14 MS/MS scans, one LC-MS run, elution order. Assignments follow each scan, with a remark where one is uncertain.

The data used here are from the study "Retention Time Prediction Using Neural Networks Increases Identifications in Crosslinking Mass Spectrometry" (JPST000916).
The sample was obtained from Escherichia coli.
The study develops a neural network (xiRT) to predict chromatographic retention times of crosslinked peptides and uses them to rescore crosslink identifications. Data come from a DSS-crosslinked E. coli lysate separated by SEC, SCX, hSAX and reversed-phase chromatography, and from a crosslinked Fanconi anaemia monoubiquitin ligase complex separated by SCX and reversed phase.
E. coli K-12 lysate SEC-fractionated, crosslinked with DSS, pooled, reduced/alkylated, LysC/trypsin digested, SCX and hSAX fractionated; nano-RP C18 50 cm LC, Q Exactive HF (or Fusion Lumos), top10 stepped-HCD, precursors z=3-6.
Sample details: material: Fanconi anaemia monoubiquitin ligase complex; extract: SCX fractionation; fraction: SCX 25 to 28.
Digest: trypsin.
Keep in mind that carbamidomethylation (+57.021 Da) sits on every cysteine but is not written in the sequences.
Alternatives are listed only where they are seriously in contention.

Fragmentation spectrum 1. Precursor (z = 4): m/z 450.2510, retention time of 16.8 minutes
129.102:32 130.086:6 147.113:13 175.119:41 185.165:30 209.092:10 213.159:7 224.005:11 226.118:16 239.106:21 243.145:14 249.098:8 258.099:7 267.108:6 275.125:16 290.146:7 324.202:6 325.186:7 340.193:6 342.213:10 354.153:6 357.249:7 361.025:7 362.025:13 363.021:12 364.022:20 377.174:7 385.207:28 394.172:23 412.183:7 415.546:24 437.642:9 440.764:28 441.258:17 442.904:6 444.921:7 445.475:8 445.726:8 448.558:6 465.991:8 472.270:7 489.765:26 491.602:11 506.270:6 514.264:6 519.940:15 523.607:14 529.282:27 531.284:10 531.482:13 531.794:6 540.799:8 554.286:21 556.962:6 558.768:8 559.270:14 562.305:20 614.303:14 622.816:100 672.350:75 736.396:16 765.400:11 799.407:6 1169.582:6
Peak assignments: 175.119 y1 | 290.146 y2 | 531.284 y4 | 765.400 y6 | 489.765 y8 2+ | 554.286 y9 2+ | 622.816 y10 2+ | 415.546 y10 3+ | 672.350 y11 2+ | 736.396 y12 2+ | 529.282 y13 3+ | 562.305 y14 3+ | 213.159 b2 | 514.264 y4-NH3 | 614.303 y10-NH3 2+ | 185.165 a2 | 243.145 internal NK | 249.098 internal HE-H2O | 267.108 internal HE | 342.213 internal VNK
Plausible peptides:
1. LVNKVHEGRPHIQDR (prob. 99%)
Precursor error: -0.5 ppm
Bond coverage: 11 of 14
Taxon: Escherichia coli

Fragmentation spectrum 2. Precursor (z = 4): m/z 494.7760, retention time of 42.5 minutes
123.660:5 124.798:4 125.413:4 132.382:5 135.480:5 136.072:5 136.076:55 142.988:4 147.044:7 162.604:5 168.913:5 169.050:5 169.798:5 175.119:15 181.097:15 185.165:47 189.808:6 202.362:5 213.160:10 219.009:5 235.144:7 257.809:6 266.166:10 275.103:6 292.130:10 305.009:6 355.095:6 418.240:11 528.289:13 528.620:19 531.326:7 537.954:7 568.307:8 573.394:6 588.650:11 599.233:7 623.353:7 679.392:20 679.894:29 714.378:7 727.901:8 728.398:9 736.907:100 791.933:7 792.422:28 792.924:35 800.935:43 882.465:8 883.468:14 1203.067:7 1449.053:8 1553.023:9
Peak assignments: 175.119 y1 | 418.240 y3 | 531.326 y4 | 266.166 y4 2+ | 679.392 y11 2+ | 736.907 y12 2+ | 800.935 y13 2+ | 882.465 y14 2+ | 588.650 y14 3+ | 213.160 b2 | 727.901 y12-H2O 2+ | 728.398 y12-NH3 2+ | 791.933 y13-H2O 2+ | 792.422 y13-NH3 2+ | 714.378 b6-H2O | 185.165 a2 | 292.130 internal YQ | 136.076 imm Y | 679.894 y11 2+ 13C | 792.924 y13-NH3 2+ 13C
Plausible peptides:
1. IVYQDLTRLDVEIKDR (prob. 90%)
Precursor error: +0.5 ppm
Bond coverage: 7 of 15
Taxon: Escherichia coli

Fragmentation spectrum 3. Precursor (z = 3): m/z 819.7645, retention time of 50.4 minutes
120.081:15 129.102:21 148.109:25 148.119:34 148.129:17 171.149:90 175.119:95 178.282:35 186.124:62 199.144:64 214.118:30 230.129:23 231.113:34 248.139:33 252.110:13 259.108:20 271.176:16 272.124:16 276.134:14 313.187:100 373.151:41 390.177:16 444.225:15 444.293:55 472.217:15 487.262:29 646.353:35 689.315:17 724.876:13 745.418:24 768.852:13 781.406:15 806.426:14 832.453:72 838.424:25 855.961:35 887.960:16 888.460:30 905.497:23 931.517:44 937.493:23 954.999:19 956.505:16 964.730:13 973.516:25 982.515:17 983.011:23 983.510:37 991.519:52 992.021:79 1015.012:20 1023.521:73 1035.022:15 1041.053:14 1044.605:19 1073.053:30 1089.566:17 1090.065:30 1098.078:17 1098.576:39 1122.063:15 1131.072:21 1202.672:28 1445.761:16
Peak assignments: 175.119 y1 | 973.516 y7 | 487.262 y7 2+ | 838.424 y13 2+ | 887.960 y14 2+ | 937.493 y15 2+ | 1023.521 y17 2+ | 1073.053 y18 2+ | 199.144 b2 | 313.187 b3 | 806.426 y13-CH4SO 2+ | 855.961 y14-CH4SO 2+ | 905.497 y15-CH4SO 2+ | 991.519 y17-CH4SO 2+ | 1015.012 y17-NH3 2+ | 1041.053 y18-CH4SO 2+ | 171.149 a2 | 272.124 internal VGD | 888.460 y14 2+ 13C | 992.021 y17-CH4SO 2+ 13C
Plausible peptides:
1. VVNVGDVVEVM[+15.9949]VLDIDEERRR (prob. 90%)
Precursor error: +1.0 ppm
Bond coverage: 8 of 20
Taxon: Escherichia coli

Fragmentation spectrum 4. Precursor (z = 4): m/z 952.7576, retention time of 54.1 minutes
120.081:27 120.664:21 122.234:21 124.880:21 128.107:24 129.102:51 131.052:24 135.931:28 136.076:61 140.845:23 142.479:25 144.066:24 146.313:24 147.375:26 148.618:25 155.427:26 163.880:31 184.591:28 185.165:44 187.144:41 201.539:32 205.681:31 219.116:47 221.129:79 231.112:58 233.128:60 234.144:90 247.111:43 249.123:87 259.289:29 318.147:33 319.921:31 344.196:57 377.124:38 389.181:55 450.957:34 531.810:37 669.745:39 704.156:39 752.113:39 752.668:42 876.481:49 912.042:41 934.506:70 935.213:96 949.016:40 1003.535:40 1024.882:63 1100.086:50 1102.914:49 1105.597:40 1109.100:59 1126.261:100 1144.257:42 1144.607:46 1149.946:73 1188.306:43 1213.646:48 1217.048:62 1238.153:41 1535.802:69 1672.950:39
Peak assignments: 234.144 y2 | 1535.802 y13 | 249.123 b2 | 129.102 y1-H2O | 1100.086 y20-NH3 2+ | 231.112 b2-H2O | 344.196 b3-H2O | 221.129 a2 | 120.081 imm F | 136.076 imm Y
Plausible peptides:
1. FTIAASFGNVHGVYKPGNVVLTPTILRDSQEYVSK (prob. 60%)
2. something unlisted (prob. 40%)

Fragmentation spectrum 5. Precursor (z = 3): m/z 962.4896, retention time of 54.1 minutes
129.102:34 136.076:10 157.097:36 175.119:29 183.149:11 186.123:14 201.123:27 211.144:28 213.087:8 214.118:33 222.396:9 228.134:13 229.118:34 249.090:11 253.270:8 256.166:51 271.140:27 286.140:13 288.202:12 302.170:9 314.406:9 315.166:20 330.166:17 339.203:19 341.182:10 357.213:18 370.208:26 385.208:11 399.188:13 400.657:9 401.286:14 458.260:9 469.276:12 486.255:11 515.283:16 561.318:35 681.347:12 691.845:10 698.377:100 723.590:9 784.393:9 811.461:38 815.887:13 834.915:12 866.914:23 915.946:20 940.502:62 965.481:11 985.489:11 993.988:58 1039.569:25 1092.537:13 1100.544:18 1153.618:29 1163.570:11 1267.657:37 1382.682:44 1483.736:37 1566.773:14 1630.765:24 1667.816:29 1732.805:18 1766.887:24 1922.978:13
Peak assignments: 175.119 y1 | 288.202 y2 | 401.286 y3 | 561.318 y4 | 698.377 y5 | 811.461 y6 | 940.502 y7 | 1039.569 y8 | 1153.618 y9 | 1267.657 y10 | 1382.682 y11 | 691.845 y11 2+ | 1483.736 y12 | 1630.765 y13 | 815.887 y13 2+ | 915.946 y15 2+ | 965.481 y16 2+ | 993.988 y17 2+ | 1100.544 y19 2+ | 157.097 b2 | 256.166 b3 | 385.208 b4 | 486.255 b5 | 681.347 y5-NH3 | 341.182 y5-NH3 2+ | 1566.773 y13-CH4SO | 1667.816 y14-CH4SO | 1766.887 y15-CH4SO | 1922.978 y17-CH4SO | 129.102 a2 | 357.213 a4 | 458.260 a5 | 186.123 internal NV-CO | 201.123 internal SL | 214.118 internal NV | 228.134 internal LN | 229.118 internal VE | 249.090 internal TM[+15.9949] | 271.140 internal NVG | 302.170 internal TSL | 315.166 internal SLN | 330.166 internal VET | 370.208 internal NVGV
Plausible peptides:
1. GVVETSLNVGVVTM[+15.9949]TDNNVEIHCLIR (prob. 99%)
Precursor error: +1.6 ppm
Bond coverage: 21 of 25
Taxon: Escherichia coli

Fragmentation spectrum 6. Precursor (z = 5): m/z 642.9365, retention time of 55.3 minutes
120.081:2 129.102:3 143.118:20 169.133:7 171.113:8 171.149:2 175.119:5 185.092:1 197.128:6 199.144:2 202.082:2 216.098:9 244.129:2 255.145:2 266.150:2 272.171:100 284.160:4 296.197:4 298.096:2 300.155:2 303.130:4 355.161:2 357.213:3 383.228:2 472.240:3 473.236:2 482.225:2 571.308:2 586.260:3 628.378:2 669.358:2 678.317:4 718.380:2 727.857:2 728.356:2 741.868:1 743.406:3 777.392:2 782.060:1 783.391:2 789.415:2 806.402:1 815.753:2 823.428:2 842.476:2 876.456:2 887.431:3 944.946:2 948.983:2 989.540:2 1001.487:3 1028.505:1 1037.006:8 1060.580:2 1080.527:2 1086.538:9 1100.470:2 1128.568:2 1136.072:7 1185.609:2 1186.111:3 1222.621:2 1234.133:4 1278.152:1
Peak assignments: 175.119 y1 | 272.171 y2 | 628.378 y5 | 743.406 y6 | 842.476 y7 | 989.540 y8 | 1060.580 y9 | 1080.527 y18 2+ | 782.060 y20 3+ | 171.113 b2 | 473.236 b5 | 669.358 b7 | 823.428 b23 3+ | 255.145 y2-NH3 | 143.118 a2 | 169.133 internal PV-CO | 171.149 internal VV-CO | 185.092 internal SP | 197.128 internal PV | 199.144 internal VV | 202.082 internal NS | 216.098 internal TN | 244.129 internal DK | 266.150 internal SPV-H2O | 284.160 internal SPV | 296.197 internal PVV | 300.155 internal ALD | 303.130 internal TNS | 357.213 internal DKI | 383.228 internal SPVV | 472.240 internal DKID | 120.081 imm F
Plausible peptides:
1. AVTNSPVVVALDYHNRDDALAFVDKIDPR (prob. 90%)
Precursor error: -0.3 ppm
Bond coverage: 12 of 28
Taxon: Escherichia coli

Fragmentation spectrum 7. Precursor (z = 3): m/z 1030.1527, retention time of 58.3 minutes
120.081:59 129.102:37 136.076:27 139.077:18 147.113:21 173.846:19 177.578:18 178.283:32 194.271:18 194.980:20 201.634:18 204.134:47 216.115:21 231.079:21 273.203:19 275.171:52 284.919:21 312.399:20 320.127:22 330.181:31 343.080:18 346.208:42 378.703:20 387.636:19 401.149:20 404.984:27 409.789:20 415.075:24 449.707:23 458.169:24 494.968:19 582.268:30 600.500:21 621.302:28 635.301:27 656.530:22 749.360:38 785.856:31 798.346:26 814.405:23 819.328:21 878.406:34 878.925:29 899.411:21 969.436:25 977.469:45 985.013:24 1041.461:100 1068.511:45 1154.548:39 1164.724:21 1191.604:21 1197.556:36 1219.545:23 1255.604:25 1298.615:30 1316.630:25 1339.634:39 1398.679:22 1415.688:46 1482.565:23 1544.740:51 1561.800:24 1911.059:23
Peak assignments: 147.113 y1 | 204.134 y2 | 275.171 y3 | 346.208 y4 | 621.302 y6 | 749.360 y7 | 878.406 y8 | 1041.461 y9 | 1154.548 y10 | 1255.604 y11 | 1316.630 b12 | 1415.688 b13 | 1544.740 b14 | 129.102 y1-H2O | 814.405 y8-CH4SO | 977.469 y9-CH4SO | 1191.604 y11-CH4SO | 330.181 b3-H2O | 1298.615 b12-H2O | 1398.679 b13-NH3 | 320.127 internal AM[+15.9949]T | 582.268 internal PAEFH | 120.081 imm F | 136.076 imm Y
Plausible peptides:
1. ISFPAEFHSQTAVEAAM[+15.9949]TLYEQM[+15.9949]QAAGK (prob. 90%)
Precursor error: +1.5 ppm
Bond coverage: 13 of 27
Taxon: Escherichia coli

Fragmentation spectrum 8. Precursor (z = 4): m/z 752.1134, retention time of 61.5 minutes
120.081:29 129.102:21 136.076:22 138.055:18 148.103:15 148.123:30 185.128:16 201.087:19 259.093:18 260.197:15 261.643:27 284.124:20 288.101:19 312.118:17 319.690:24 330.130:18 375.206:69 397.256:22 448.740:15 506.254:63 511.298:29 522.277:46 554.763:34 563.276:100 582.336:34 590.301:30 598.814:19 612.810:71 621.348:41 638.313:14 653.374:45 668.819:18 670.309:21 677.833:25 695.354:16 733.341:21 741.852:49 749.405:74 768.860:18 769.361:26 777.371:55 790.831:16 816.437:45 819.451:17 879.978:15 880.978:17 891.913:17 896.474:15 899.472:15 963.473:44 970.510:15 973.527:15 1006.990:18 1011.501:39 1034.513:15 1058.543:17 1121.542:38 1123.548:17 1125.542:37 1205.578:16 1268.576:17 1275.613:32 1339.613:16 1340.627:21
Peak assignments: 260.197 y2 | 397.256 y3 | 511.298 y4 | 582.336 y5 | 653.374 y6 | 816.437 y7 | 963.473 y8 | 1034.513 y9 | 1121.542 y10 | 1268.576 y11 | 1339.613 y12 | 670.309 y12 2+ | 522.277 b4 | 261.643 b4 2+ | 621.348 b5 | 749.405 b6 | 375.206 b6 2+ | 896.474 b7 | 448.740 b7 2+ | 1011.501 b8 | 506.254 b8 2+ | 1125.542 b9 | 563.276 b9 2+ | 612.810 b10 2+ | 741.852 b12 2+ | 777.371 b13 2+ | 129.102 y1-H2O | 899.472 y8-CH4SO | 970.510 y9-CH4SO | 1275.613 y12-CH4SO | 638.313 y12-CH4SO 2+ | 554.763 b9-NH3 2+ | 668.819 b11-NH3 2+ | 733.341 b12-NH3 2+ | 768.860 b13-NH3 2+ | 185.128 internal AI | 201.087 internal EA | 259.093 internal EE | 312.118 internal EEA-H2O | 330.130 internal EEA | 120.081 imm F | 136.076 imm Y | 769.361 b13-NH3 2+ 13C | 1340.627 y12 13C
Plausible peptides:
1. HRLDVQFDNVEEAIAM[+15.9949]SAM[+15.9949]YAANHLK (prob. 99%)
Precursor error: +2.4 ppm
Bond coverage: 20 of 25
Taxon: Escherichia coli

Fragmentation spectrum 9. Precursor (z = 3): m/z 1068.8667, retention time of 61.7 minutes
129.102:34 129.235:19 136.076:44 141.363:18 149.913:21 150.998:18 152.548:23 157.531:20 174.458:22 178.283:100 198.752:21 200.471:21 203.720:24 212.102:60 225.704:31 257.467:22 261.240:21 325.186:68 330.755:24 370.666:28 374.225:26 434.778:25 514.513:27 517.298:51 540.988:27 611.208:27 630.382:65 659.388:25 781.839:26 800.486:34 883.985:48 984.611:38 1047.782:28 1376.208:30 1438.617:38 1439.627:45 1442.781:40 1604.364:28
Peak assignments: 517.298 y5 | 630.382 y6 | 800.486 y8 | 984.611 y10 | 1442.781 y15 | 883.985 y18 2+ | 1438.617 b15 | 129.102 y1-H2O | 325.186 internal PNL | 136.076 imm Y | 1439.627 b15 13C
Plausible peptides:
1. AKGM[+15.9949]NTAVGDEGGYAPNLGSNAEALAVIAEAVK (prob. 60%)
2. something unlisted (prob. 40%)

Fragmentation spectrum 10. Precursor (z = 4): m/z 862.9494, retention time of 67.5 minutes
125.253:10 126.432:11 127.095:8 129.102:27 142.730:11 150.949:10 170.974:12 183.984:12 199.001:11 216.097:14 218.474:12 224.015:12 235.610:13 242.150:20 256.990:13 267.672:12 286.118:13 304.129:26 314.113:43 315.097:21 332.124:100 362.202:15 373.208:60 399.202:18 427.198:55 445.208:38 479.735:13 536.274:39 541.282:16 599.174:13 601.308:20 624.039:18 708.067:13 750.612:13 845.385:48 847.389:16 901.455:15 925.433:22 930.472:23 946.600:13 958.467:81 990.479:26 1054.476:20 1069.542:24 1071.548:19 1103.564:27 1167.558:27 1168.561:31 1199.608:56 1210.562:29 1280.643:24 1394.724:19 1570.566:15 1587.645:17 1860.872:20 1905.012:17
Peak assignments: 362.202 y3 | 1210.562 y10 | 845.385 b7 | 958.467 b8 | 479.735 b8 2+ | 1071.548 b9 | 536.274 b9 2+ | 1199.608 b11 | 129.102 y1-H2O | 930.472 a8 | 216.097 internal SGA | 242.150 internal LAG
Plausible peptides:
1. RLMEEEGILAGISSGAAVAAALKLQEDESFTNK (prob. 60%)
2. something unlisted (prob. 40%)

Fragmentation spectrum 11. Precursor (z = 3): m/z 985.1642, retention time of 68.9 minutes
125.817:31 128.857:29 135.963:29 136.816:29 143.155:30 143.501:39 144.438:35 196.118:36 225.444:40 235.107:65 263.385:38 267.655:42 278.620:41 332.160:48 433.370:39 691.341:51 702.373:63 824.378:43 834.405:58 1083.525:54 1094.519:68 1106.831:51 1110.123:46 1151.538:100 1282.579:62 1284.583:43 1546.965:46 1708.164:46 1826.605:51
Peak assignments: 834.405 y8 | 1094.519 y10 | 1151.538 y11 | 1282.579 y12 | 235.107 b2 | 332.160 internal PYA
Plausible peptides:
1. YAIALNLERDSVGAVVMGPYADLAEGMK (prob. 60%)
2. something unlisted (prob. 40%)

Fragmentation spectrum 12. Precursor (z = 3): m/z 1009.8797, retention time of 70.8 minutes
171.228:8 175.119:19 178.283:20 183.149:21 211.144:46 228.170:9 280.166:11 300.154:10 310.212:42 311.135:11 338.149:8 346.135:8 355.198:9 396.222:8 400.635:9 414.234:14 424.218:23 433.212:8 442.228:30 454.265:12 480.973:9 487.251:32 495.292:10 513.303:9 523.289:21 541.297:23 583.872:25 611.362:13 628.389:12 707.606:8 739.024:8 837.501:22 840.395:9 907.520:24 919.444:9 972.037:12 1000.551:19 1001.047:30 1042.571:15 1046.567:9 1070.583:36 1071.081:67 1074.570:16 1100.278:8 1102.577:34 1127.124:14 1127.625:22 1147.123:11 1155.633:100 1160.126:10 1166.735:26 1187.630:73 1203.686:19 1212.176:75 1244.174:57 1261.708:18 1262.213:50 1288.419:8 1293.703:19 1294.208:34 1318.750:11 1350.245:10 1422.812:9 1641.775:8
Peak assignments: 175.119 y1 | 628.389 y5 | 1166.735 y10 | 583.872 y10 2+ | 907.520 y16 2+ | 972.037 y17 2+ | 1000.551 y18 2+ | 1102.577 y20 2+ | 1187.630 y22 2+ | 1244.174 y23 2+ | 1293.703 y24 2+ | 1350.245 y25 2+ | 442.228 b5 | 541.297 b6 | 611.362 y5-NH3 | 1422.812 y13-NH3 | 1070.583 y20-CH4SO 2+ | 1155.633 y22-CH4SO 2+ | 1212.176 y23-CH4SO 2+ | 1261.708 y24-CH4SO 2+ | 311.135 b4-H2O | 424.218 b5-H2O | 523.289 b6-H2O | 414.234 a5 | 513.303 a6 | 310.212 internal PLV | 355.198 internal GSPL | 1001.047 y18 2+ 13C | 1071.081 y20-CH4SO 2+ 13C | 1262.213 y24-CH4SO 2+ 13C | 1294.208 y24 2+ 13C
Plausible peptides:
1. SGSPLVIGLGM[+15.9949]GENFIASDQLALLPVTRR (prob. 90%)
Precursor error: -1.7 ppm
Bond coverage: 11 of 28
Taxon: Escherichia coli

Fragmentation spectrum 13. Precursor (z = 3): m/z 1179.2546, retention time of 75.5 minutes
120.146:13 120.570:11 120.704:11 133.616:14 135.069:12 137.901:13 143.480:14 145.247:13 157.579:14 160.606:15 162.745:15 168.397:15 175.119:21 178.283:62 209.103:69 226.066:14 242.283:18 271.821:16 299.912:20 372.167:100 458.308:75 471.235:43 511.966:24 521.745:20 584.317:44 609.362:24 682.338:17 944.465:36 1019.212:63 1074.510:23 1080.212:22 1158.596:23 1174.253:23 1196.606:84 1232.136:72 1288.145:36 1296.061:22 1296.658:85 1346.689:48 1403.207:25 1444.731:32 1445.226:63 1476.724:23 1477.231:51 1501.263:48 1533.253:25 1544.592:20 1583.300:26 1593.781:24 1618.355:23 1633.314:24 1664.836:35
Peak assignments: 175.119 y1 | 458.308 y4 | 1196.606 y20 2+ | 1232.136 y21 2+ | 1296.658 y22 2+ | 1403.207 y24 2+ | 1476.724 y25 2+ | 1533.253 y26 2+ | 209.103 b2 | 372.167 b3 | 471.235 b4 | 584.317 b5 | 944.465 b8 | 1288.145 y22-NH3 2+ | 1444.731 y25-CH4SO 2+ | 1501.263 y26-CH4SO 2+ | 682.338 internal PQEVID | 1445.226 y25-CH4SO 2+ 13C | 1477.231 y25 2+ 13C
Plausible peptides:
1. AHYVLM[+15.9949]NVEAPQEVIDELETTFRFNDAVIR (prob. 90%)
Precursor error: -0.9 ppm
Bond coverage: 10 of 29
Taxon: Escherichia coli

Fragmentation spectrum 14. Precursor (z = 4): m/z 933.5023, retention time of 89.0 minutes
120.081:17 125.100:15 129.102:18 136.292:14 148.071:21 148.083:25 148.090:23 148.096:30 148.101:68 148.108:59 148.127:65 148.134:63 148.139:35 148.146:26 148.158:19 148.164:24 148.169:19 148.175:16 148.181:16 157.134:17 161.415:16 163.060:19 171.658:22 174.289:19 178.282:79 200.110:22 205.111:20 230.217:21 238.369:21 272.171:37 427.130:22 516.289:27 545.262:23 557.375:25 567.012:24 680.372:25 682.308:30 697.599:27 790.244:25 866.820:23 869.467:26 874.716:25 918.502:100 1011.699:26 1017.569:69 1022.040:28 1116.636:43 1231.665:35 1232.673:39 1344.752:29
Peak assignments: 918.502 y9 | 1017.569 y10 | 1116.636 y11 | 1231.665 y12 | 1344.752 y13 | 1022.040 y19 2+ | 157.134 a2 | 120.081 imm F | 1232.673 y12 13C
Plausible peptides:
1. ALPVLDKYAESIGLAFQVQDDILDVVGDTATLGKR (prob. 60%)
2. something unlisted (prob. 40%)